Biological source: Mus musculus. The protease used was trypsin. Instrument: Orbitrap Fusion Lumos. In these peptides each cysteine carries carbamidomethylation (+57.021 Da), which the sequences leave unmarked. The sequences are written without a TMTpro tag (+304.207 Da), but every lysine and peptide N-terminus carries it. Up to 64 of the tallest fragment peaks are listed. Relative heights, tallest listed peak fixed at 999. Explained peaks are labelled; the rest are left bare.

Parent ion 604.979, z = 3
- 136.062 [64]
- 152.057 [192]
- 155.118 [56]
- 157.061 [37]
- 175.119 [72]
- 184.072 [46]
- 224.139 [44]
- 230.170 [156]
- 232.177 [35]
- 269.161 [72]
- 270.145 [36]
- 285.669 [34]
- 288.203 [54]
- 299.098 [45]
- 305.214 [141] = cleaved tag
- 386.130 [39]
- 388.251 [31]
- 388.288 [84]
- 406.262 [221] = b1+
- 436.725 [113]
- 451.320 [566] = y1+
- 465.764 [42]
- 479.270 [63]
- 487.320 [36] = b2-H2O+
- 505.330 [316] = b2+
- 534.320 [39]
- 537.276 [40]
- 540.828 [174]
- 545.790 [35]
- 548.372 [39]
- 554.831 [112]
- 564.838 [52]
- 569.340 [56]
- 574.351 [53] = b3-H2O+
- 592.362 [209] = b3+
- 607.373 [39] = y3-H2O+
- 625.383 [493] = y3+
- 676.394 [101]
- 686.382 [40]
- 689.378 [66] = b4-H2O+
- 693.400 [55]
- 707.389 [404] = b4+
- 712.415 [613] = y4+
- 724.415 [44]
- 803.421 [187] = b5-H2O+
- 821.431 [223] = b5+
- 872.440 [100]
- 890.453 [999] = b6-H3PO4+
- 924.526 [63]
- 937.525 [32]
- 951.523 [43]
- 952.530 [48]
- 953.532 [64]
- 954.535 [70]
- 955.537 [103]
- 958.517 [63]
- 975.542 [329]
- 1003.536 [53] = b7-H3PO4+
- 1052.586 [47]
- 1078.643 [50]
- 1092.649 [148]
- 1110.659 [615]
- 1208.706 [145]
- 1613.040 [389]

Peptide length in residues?
Number of residues: 11.

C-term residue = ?
Lysine, written K.

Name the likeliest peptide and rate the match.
{"TVSDNS[Phospho]LSSSK": 0.99}

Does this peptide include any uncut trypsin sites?
No missed sites.